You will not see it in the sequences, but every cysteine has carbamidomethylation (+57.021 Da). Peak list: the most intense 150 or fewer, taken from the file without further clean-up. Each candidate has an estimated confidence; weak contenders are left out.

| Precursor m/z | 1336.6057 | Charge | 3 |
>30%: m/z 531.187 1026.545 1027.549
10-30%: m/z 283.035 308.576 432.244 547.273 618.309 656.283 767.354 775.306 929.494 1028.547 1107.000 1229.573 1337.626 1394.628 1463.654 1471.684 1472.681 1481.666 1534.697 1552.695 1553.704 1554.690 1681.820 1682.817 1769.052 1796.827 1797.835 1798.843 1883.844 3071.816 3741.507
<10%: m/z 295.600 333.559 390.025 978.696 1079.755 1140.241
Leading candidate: GNAAVECLAHGQWSAPFPTCGDPLGCNNPPTLADGDIK
Chance of being right: 90%
Mods: only the fixed ones
Formula: C171H259N49O57S3
Calculated mass: 4006.8037 Da
Error: -2.1 ppm
Observed mass: 4006.795 Da
Order taken from the database: G1-W13, P16-F17, P18-D22, P23-L24, G25-N28, P30-L32, G35-K38
Fragment ions: [(1026.55, "y10"), (1027.55, "y10 iso1"), (531.19, "int(PTCGD)"), (1553.70, "b15 iso1"), (1796.83, "b17"), (1797.84, "b17 iso1"), (1552.70, "b15"), (1681.82, "y16"), (432.24, "y4"), (1394.63, "b13"), (547.27, "y5"), (618.31, "y6"), (929.49, "y9"), (1472.68, "y14 iso1"), (1534.70, "b15-H2O"), (1798.84, "b17 iso2"), (1682.82, "y16 iso1"), (1481.67, "b14"), (1463.65, "b14-H2O"), (1028.55, "y10 iso2"), (656.28, "int(PLGCNN)"), (1471.68, "y14")]

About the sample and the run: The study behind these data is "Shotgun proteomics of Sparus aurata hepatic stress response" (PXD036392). The sample derives from Sparus aurata. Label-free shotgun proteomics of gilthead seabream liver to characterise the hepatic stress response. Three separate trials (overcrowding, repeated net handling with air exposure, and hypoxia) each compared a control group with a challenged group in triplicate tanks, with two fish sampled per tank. Conditions of this sample: material: liver; trial: net handling; time: 45 days. Peptides were generated by digestion with trypsin. The mass spectrometer was Q Exactive.